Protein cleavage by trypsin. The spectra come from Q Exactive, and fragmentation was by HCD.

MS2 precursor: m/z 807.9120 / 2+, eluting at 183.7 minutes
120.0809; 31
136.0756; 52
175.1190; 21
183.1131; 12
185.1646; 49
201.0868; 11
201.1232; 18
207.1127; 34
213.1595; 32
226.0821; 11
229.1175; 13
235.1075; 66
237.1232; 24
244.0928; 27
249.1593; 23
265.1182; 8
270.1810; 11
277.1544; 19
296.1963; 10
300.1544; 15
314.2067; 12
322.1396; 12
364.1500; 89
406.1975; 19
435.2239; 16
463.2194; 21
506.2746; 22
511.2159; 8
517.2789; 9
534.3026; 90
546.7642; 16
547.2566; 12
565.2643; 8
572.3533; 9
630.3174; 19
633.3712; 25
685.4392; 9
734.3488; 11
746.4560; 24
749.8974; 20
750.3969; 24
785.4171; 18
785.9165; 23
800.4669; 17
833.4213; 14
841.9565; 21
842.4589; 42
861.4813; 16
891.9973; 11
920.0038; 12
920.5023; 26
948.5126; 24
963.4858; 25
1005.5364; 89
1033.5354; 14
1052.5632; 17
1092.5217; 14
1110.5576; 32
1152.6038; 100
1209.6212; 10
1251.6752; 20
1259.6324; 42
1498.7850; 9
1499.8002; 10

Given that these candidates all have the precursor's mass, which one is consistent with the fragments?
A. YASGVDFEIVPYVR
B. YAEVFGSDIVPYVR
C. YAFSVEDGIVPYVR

B fits best.

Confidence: 99%
Ion assignments: 1152.6038 y10; 534.3026 y4; 364.1500 b3; 1005.5364 y9; 235.1075 b2; 136.0756 imm Y; 185.1646 internal IV-28; 207.1127 a2; 213.1595 internal IV; 120.0809 imm F; 633.3712 y5; 948.5126 y8; 746.4560 y6; 175.1190 y1; 463.2194 b4; 1251.6752 y11; 201.1232 internal EV-28; 861.4813 y7; 435.2239 a4; 300.1544 internal AEV; 229.1175 internal EV; 201.0868 internal AE; 517.2789 y4-17